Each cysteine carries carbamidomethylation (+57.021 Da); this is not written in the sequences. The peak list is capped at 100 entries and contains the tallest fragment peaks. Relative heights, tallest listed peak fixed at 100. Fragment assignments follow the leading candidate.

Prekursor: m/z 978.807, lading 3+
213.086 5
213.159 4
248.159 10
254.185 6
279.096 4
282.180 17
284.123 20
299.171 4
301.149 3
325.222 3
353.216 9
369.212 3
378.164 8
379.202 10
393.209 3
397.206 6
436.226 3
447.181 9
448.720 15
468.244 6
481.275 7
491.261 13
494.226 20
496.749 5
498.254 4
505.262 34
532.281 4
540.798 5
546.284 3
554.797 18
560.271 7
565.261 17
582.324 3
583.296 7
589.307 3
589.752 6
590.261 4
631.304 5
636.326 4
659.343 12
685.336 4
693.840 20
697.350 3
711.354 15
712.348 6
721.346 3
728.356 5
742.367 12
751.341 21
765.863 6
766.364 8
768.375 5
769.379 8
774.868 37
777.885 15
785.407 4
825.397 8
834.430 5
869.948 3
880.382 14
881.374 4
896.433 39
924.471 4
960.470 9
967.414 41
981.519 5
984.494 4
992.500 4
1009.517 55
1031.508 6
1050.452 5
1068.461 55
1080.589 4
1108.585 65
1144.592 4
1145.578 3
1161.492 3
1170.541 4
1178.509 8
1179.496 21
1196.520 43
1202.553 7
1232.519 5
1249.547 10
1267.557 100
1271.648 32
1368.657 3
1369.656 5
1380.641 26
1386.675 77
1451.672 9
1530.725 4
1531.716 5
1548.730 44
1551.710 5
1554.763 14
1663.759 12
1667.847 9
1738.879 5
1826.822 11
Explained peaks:
mz,ion
1267.56,y11
1386.68,b13
1108.59,b11
1068.46,y9
1009.52,b10
1548.73,y14
1196.52,y10
967.41,y8
896.43,b9
774.87,y14++
505.26,b10++
1271.65,b12
1380.64,y12
1179.50,y10-NH3
751.34,y6
693.84,b13++
494.23,y4
284.12,int. DPA
554.80,b11++
282.18,int. PAI
565.26,y5
448.72,b9++
711.35,b7
777.89,b15++
880.38,y7
1554.76,b15
742.37,b14++
1663.76,y15
1826.82,y16
379.20,y3
248.16,y2
1249.55,y11-H2O
1667.85,b16
1451.67,y13
353.22,int. PAIA
378.16,int. VYD
769.38,b15-NH3++
1178.51,y10-H2O
766.36,y14-H2O++ isotope
481.28,int. PAIAQ
583.30,b6
765.86,y14-H2O++
589.75,y10-H2O++
397.21,int. DPAI
1738.88,b17
834.43,b16++
768.38,b8
1531.72,y14-NH3
981.52,a10
496.75,b10-NH3++
213.09,int. DP
1369.66,b13-NH3
1050.45,y9-H2O
636.33,b12++
1530.73,y14-H2O
984.49,b19++
279.10,int. YD
1080.59,a11
213.16,int. LV
299.17,b4
582.32,int. PAIAQT
869.95,b17++
546.28,b11-NH3++
1368.66,b13-H2O
301.15,int. AQT
436.23,b5
Proposed peptides: {"ALGGHFQGQLVYDPAIAQTSEWADMTK": "99%"}
Monoisotopic mass: 2933.4018 Da; Share of listed intensity explained: 86%; Cleavages seen: 22 of 26; Observed mass: 2933.399 Da; Order not fixed by the main ion series: A1-G4, T26-K27

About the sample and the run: Recorded for this sample: organism: Synechococcus; treatment: cyanophage infection. Proteins were cut into peptides with trypsin. The instrument was Q Exactive, and the fragmentation method was HCD.